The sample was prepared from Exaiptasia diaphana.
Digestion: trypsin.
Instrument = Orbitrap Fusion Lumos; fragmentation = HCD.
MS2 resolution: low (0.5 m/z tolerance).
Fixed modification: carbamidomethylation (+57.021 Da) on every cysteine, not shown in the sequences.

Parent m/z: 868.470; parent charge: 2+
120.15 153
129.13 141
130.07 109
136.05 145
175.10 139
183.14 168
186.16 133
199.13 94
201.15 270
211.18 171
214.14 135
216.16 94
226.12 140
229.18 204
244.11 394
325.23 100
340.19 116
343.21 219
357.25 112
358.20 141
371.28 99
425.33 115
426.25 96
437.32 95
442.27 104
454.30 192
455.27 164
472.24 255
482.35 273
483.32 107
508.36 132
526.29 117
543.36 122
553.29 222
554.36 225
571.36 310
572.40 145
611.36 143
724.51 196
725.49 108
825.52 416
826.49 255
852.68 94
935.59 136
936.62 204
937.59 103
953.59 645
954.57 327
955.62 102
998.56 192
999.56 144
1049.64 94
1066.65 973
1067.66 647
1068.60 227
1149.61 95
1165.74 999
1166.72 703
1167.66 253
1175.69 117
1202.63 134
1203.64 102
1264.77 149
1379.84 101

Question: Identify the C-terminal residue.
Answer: Arginine, symbol R.

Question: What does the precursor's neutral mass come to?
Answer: That works out to 1734.925 Da: (m/z − 1.00728) × 2.

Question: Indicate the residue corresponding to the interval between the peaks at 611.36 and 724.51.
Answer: The interval measures 113.15 and matches leucine or isoleucine (L/I), residue mass 113.08.

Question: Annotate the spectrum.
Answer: {"y1": 175.10, "y3": 425.33, "y4": 482.35, "y5": 611.36, "y6": 724.51, "y7": 825.52, "y8": 953.59, "y9": 1066.65, "y10": 1165.74, "y11": 1264.77, "b2": 229.18, "b3": 358.20, "b4": 472.24, "b5": 571.36, "y8-18": 935.59, "y9-17": 1049.64, "b2-18": 211.18, "b3-18": 340.19, "b4-18": 454.30, "b5-18": 553.29, "b5-17": 554.36, "a2": 201.15, "a5": 543.36, "y4 13C": 483.32, "b5 13C": 572.40, "y6 13C": 725.49, "y7 13C": 826.49, "y8 13C": 954.57, "y9 13C": 1067.66, "y10 13C": 1166.72}

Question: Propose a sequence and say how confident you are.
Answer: EVENVVLQTLEGHLR, near certain

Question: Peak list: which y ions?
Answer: y1, y3, y4, y5, y6, y7, y8, y9, y10 and y11.

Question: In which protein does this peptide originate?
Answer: Band 7 domain-containing protein (A0A913WYE1), residues 98 to 112.

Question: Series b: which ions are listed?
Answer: b2, b3, b4 and b5.